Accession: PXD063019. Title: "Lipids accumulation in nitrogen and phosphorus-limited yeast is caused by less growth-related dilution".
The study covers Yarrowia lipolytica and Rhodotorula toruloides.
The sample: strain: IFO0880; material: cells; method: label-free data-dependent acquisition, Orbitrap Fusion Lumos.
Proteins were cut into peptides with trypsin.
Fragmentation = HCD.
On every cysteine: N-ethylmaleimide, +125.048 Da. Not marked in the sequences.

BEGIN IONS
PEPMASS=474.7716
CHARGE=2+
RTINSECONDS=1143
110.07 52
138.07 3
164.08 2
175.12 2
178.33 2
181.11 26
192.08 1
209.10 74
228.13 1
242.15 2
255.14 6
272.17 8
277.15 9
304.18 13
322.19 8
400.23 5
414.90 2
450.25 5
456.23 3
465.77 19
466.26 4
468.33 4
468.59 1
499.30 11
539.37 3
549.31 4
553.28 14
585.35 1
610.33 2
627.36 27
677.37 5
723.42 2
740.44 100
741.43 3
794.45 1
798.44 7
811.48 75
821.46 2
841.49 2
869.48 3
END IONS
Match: HALQVQPR (confidence 99%)
Modifications: none | Error: -1.5 ppm | Share of listed intensity explained: 88% | Bond coverage: 7 of 7 | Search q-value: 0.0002 | Neutral mass: 947.529 Da | Order taken from the database: none
Identified fragments: y1 (175.12); y2 (272.17); y3 (400.23); y4 (499.30); y5 (627.36); y6 (740.44); y7 (811.48); b2 (209.10); b3 (322.19); b4 (450.25); b5 (549.31); b6 (677.37); y2-NH3 (255.14); y5-NH3 (610.33); y6-NH3 (723.42); y7-NH3 (794.45); b3-H2O (304.18); a2 (181.11); precursor-H2O 2+ (465.77); precursor-NH3 2+ (466.26); int(QV) (228.13); int(LQ) (242.15); imm(H) (110.07)